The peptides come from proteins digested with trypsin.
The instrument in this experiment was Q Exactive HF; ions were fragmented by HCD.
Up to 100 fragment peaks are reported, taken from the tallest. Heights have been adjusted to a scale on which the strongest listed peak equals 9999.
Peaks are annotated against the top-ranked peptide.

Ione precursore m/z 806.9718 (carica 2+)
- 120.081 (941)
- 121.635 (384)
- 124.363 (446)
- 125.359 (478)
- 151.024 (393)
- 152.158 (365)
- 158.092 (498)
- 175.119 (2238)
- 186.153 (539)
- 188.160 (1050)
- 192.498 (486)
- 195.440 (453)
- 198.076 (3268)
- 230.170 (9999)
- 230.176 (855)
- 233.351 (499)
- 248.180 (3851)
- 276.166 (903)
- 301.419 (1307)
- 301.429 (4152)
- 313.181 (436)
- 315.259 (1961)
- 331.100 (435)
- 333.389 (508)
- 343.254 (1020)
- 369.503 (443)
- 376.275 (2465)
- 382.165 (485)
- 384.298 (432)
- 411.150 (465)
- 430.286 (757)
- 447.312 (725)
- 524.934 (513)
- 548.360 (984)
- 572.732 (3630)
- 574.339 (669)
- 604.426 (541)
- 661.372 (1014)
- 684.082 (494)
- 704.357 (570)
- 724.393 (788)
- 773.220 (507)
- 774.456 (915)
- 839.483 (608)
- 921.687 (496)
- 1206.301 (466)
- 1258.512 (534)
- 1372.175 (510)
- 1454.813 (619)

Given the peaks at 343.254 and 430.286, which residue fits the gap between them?
Spacing 87.032 -> serine (S), residue mass 87.032.

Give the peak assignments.
120.081 immonium F | 230.170 tag ion | 315.259 a1 | 343.254 b1 | 376.275 y1 | 430.286 b2 | 447.312 y2 | 548.360 y3 | 574.339 b4 | 661.372 b5 | 774.456 b6 | 839.483 y6

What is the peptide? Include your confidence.
[TMT6plex]-LSGSSLGSFTAK[TMT6plex]
Posterior probability: 0.99
Other candidates: none

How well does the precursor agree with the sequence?
Since the calculated m/z is 806.9692, the error works out to +3.3 ppm.

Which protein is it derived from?
E3 ubiquitin-protein ligase RNF213 (Rnf213, E9Q555), residues 3229 to 3240.

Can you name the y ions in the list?
y1, y2, y3 and y6.

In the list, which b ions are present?
b1, b2, b4, b5 and b6.